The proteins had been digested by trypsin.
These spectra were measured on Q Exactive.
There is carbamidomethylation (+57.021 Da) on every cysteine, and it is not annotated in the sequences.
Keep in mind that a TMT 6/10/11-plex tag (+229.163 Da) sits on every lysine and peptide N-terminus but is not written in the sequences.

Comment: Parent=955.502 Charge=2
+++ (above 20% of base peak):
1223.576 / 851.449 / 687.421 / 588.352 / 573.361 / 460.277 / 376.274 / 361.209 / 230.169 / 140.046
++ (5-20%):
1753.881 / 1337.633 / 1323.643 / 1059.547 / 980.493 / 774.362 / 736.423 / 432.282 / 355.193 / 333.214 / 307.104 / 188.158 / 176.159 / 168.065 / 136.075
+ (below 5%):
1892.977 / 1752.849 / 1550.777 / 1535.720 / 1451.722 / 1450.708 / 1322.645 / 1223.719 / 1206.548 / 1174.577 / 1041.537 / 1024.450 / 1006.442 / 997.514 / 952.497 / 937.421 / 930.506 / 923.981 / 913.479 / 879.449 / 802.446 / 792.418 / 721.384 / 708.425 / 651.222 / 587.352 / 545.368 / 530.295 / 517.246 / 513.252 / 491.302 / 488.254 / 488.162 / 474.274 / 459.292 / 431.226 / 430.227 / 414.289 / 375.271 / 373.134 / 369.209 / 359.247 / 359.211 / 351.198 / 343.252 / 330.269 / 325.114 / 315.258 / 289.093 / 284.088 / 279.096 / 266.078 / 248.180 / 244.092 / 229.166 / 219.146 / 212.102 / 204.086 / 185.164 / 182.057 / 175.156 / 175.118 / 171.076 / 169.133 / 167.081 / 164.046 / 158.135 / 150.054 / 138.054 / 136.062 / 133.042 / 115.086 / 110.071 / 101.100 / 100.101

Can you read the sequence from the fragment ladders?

Converting the precursor at m/z 955.502 (2+) to neutral mass gives 1908.989 Da.

y fragments, read from the C-terminus, starting with one water and one proton (19.018):
y1 376.274: +357.256 = K(+229.16)
y2 491.302: +115.028 = D
y3 588.352: +97.050 = P
y4 687.421: +99.069 = V
y5 802.446: +115.025 = D
y6 930.506: +128.060 = Q
y7 1059.547: +129.041 = E
y8 1174.577: +115.030 = D
y9 1337.633: +163.056 = Y
y10 1450.708: +113.075 = L/I
The whole peptide (MH+) lies 459.29 above the last y ion, matching possibly M + V, after taking off the terminal +229.16

b series, N-terminal end first, starting from the mass of a proton (1.007):
b1 361.209: +360.202 = M with the terminal +229.16
b2 460.277: +99.068 = V
b3 573.361: +113.084 = L/I
b4 736.423: +163.062 = Y
b5 851.449: +115.026 = D
b6 980.493: +129.044 = E
b8 1223.576: +243.083 = possibly D + Q, or E + N, or G + W
b9 1322.645: +99.069 = V
How far from the last b ion to MH+ minus water? 569.34 = an unread stretch

Matched peptide: MVIYDEQDVPDK. Calculated mass: 1908.991 Da. The steps do not tell L from I, so the letters chosen there are not shown by the ladders.

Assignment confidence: confident, 99%
Peak assignments: 376.27 y1, 491.30 y2, 588.35 y3, 687.42 y4, 802.45 y5, 930.51 y6, 1059.55 y7, 1174.58 y8, 1337.63 y9, 1450.71 y10, 361.21 b1, 460.28 b2, 573.36 b3, 736.42 b4, 851.45 b5, 980.49 b6, 1223.58 b8, 1322.65 b9, 359.25 y1-NH3, 474.27 y2-NH3, 913.48 y6-NH3, 1041.54 y7-H2O, 1206.55 b8-NH3, 333.21 a1, 432.28 a2, 545.37 a3, 708.43 a4, 952.50 a6, 244.09 int(QD), 279.10 int(YD), 373.13 int(DEQ), 488.16 int(DEQD), 136.08 immonium Y, 230.17 intact tag